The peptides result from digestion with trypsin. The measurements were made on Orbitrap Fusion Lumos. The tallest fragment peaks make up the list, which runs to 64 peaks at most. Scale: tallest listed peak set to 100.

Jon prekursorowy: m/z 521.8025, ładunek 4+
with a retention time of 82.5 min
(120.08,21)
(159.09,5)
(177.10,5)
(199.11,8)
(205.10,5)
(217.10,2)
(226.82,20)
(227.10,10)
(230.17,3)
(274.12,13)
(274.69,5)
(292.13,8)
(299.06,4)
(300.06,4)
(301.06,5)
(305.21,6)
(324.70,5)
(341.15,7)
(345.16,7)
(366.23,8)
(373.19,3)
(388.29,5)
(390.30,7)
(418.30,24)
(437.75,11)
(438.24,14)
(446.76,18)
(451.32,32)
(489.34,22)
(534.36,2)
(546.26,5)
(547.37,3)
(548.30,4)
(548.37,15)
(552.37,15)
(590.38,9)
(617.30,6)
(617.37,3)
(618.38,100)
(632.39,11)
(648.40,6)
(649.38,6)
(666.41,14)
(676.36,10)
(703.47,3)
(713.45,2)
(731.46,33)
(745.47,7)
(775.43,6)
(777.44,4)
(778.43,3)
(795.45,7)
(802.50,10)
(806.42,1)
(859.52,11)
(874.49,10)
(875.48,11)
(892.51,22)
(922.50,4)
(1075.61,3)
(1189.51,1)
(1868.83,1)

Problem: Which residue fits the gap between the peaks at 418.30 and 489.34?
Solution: Delta = 71.04; match: alanine (A) (residue mass 71.04).

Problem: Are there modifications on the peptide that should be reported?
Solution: Yes; a TMTpro tag on the N-terminus and a TMTpro tag on K14.

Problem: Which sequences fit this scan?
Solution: [+304.2071]-IAELAGFSVPENTK[+304.2071], 99%

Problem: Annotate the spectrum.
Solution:
ion	m/z
imm(F)	120.08
GF-CO internal	177.10
PE-CO internal	199.11
GF internal	205.10
PE internal	227.10
GFS-H2O internal	274.12
GFS internal	292.13
whole tag	305.21
y3-H2O++	324.70
PEN internal	341.15
a1	390.30
b1	418.30
y5-H2O++	437.75
y5-NH3++	438.24
y5++	446.76
y1	451.32
b2	489.34
y2-H2O	534.36
y2	552.37
a3	590.38
b3	618.38
y3-H2O	648.40
y3-NH3	649.38
y3	666.41
a4	703.47
b4-H2O	713.45
b4	731.46
y4-H2O	777.44
y4-NH3	778.43
y4	795.45
b5	802.50
b6	859.52
y5-H2O	874.49
y5-NH3	875.48
y5	892.51
b8-H2O	1075.61